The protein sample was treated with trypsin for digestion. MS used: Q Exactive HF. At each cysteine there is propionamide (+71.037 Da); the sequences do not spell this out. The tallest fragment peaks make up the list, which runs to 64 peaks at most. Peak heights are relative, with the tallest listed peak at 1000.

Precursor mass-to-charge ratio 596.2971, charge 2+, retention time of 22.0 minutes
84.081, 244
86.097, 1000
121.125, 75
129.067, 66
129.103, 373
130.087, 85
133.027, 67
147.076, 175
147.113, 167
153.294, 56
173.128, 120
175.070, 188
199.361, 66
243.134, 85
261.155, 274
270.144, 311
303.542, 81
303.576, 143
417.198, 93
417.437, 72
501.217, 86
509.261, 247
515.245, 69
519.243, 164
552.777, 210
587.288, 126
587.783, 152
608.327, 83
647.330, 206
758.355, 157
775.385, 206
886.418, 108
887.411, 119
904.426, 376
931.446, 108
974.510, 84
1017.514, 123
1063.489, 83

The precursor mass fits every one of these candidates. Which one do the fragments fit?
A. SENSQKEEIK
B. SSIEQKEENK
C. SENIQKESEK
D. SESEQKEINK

Answer: B
Matched b and y fragment ions: 2 for A, 12 for B, 2 for C and 4 for D.

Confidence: secure, 99%
Peaks accounted for:
m/z 147.113: y1
m/z 261.155: y2
m/z 519.243: y4
m/z 647.330: y5
m/z 775.385: y6
m/z 904.426: y7
m/z 1017.514: y8
m/z 509.261: y8++
m/z 552.777: y9++
m/z 175.070: b2
m/z 417.198: b4
m/z 931.446: b8
m/z 129.103: y1-H2O
m/z 130.087: y1-NH3
m/z 758.355: y6-NH3
m/z 886.418: y7-H2O
m/z 887.411: y7-NH3
m/z 270.144: b3-H2O
m/z 147.076: a2
m/z 587.288: precursor-H2O++
m/z 587.783: precursor-NH3++
m/z 243.134: int(IE)
m/z 515.245: int(EQKE)
m/z 84.081: K-NH3 immonium
m/z 86.097: L/I immonium